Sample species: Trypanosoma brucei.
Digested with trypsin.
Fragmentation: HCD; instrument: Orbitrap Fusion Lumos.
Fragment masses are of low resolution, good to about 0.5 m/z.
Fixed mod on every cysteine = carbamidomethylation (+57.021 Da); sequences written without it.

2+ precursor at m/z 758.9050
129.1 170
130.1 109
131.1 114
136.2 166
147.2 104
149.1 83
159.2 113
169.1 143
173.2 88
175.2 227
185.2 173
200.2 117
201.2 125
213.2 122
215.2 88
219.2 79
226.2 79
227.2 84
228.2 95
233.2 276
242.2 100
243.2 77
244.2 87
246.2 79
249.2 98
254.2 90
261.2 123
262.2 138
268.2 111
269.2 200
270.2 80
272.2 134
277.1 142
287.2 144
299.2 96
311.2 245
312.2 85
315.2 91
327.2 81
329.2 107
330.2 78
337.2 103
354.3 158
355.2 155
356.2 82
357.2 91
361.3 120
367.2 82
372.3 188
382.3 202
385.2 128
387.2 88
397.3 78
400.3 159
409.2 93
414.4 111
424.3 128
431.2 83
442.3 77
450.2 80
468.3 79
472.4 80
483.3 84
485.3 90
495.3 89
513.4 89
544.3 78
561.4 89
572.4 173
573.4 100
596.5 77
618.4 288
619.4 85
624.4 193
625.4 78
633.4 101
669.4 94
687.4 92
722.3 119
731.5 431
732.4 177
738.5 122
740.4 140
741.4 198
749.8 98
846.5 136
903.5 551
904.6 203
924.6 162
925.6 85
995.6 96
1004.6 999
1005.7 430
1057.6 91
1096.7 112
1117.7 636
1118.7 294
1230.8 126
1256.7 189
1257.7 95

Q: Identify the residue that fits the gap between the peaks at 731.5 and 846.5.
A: The distance between the peaks is 115.0, which fits the residue mass of aspartate (D), 115.0.

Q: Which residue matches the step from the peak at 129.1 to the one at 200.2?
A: It works out to 71.1, which fits alanine (A) (residue mass 71.0).

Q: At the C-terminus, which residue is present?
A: Arginine (R).

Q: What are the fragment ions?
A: 129.1 -> b(2), 175.2 -> y(1), 200.2 -> b(3), 244.2 -> y(2)-H2O, 262.2 -> y(2), 269.2 -> b(4)-H2O, 287.2 -> b(4), 361.3 -> y(3), 372.3 -> a(5), 382.3 -> b(5)-H2O, 400.3 -> b(5), 472.4 -> y(4)-H2O, 485.3 -> a(6), 495.3 -> b(6)-H2O, 513.4 -> b(6), 544.3 -> y(5)-NH3, 561.4 -> y(5), 596.5 -> b(7)-H2O, 618.4 -> y(6), 619.4 -> y(6) iso1, 731.5 -> y(7), 732.4 -> y(7) iso1, 846.5 -> y(8), 903.5 -> y(9), 904.6 -> y(9) iso1, 1004.6 -> y(10), 1005.7 -> y(10) iso1, 1117.7 -> y(11), 1118.7 -> y(11) iso1, 1230.8 -> y(12)

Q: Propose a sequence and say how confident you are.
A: {"AGASLLTGDIGAEVSR": 0.99}